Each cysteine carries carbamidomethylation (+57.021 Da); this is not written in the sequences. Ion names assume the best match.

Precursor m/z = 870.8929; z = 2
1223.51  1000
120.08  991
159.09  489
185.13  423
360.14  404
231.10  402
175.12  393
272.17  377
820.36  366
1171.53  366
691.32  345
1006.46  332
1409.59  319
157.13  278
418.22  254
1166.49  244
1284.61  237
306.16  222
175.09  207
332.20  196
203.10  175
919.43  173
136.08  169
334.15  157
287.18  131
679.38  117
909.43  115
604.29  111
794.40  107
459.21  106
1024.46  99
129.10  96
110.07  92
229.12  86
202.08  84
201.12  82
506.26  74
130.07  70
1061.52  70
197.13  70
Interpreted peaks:
mz,ion
175.12,y1
418.22,y3
604.29,y5
691.32,y6
820.36,y7
919.43,y8
1006.46,y9
1166.49,y10
1223.51,y11
1409.59,y12
185.13,b2
332.20,b3
157.13,a2
201.12,int(VE-CO)
229.12,int(VE)
306.16,int(FW-CO)
334.15,int(FW)
120.08,Imm-F
159.09,Imm-W
Shortlist: {"ALFWGCSVESGEGWR": "99%"}
Mods: only the fixed ones | Error: -0.8 ppm | Bonds covered: 11 of 14 | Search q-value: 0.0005 | Cleavage: one end was not made by the enzyme | Order taken from the database: A1-L2, G11-E12, G13-W14

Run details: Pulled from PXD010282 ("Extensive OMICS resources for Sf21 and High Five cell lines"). The study's record names Spodoptera frugiperda and Trichoplusia ni. Digested with trypsin. Where isotope peaks gave a fragment's charge, it was converted to its singly charged m/z.